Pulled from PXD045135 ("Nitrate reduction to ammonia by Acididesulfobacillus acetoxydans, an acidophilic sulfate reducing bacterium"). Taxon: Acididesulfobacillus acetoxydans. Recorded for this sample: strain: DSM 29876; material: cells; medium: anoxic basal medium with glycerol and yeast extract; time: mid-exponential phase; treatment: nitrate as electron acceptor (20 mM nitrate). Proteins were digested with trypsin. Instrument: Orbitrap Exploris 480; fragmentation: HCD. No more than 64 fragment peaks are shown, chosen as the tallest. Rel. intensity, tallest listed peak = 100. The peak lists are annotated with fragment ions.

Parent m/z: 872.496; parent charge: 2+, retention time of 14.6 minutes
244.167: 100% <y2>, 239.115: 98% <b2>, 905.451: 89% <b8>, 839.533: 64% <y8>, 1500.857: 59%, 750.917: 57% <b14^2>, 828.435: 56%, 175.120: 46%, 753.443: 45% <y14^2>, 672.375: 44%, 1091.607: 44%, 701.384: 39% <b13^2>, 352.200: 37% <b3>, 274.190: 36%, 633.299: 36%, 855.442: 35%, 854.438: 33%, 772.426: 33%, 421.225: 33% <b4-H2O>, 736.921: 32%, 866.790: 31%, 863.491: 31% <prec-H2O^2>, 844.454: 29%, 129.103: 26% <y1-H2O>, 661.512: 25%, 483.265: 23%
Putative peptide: THLSLTHDPTLKGVPK
Est. probability: 0.90
Formula: C78H130N22O23 | Calculated monoisotopic mass: 1742.9679 Da | Bonds covered: 5 of 15 | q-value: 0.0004 | Species: Acididesulfobacillus acetoxydans | Neutral mass: 1742.977 Da